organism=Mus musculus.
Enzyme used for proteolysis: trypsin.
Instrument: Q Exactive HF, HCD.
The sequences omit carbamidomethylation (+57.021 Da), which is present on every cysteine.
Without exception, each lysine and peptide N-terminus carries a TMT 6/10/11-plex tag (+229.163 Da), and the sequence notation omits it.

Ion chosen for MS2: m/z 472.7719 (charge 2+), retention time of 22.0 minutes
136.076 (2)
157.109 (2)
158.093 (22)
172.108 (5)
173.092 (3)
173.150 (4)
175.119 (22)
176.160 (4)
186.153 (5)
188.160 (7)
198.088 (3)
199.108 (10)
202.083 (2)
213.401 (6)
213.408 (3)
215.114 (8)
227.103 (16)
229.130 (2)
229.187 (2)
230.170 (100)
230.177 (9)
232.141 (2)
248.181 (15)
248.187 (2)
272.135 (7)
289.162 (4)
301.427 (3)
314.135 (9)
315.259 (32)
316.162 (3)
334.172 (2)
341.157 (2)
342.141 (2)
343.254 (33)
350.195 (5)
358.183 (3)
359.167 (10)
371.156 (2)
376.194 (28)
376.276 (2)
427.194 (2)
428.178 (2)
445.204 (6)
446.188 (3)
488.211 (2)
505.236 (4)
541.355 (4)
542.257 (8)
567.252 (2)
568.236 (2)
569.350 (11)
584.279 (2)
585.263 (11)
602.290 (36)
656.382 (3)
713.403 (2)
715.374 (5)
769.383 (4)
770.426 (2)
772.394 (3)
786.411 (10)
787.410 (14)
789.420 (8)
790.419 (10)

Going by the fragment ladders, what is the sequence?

The 2+ precursor at m/z 472.7719 corresponds to a neutral mass of 943.529 Da.

y ladder as read from the C-terminus, with water plus a proton (19.018) as the base:
y1 175.119: +156.101 = R
y2 232.141: +57.022 = G
y3 289.162: +57.021 = G
y4 376.194: +87.032 = S
y5 505.236: +129.042 = E
y6 602.290: +97.054 = P
The whole peptide (MH+) lies 342.25 above the last y ion, matching L/I with the terminal +229.16

Start at 1.007 (a proton) and follow the b series from the N-terminus:
b1 343.254: +342.247 = L/I with the terminal +229.16
b3 569.350: +226.096 = a gap that could be E + P
b4 656.382: +87.032 = S
b5 713.403: +57.021 = G
b6 770.426: +57.023 = G
From the final b ion to the full peptide (MH+, water subtracted): 156.10 = R

With a calculated mass of 943.529 Da, LPESGGR is the matched peptide. Note that the steps do not separate L from I.

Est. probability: 0.99
Explained peaks: {"y1-18": 157.109, "y1-17": 158.093, "y1": 175.119, "int. PE-28": 199.108, "int. SGG": 202.083, "y2-17": 215.114, "int. PE": 227.103, "intact tag": 230.170, "y2": 232.141, "y3-17": 272.135, "y3": 289.162, "int. PES": 314.135, "a1": 315.259, "b1": 343.254, "y4-18": 358.183, "y4-17": 359.167, "int. PESG": 371.156, "y4": 376.194, "int. PESGG": 428.178, "y5-17": 488.211, "y5": 505.236, "a3": 541.355, "b3": 569.350, "y6-18": 584.279, "y6-17": 585.263, "y6": 602.290, "b4": 656.382, "b5": 713.403, "b6": 770.426}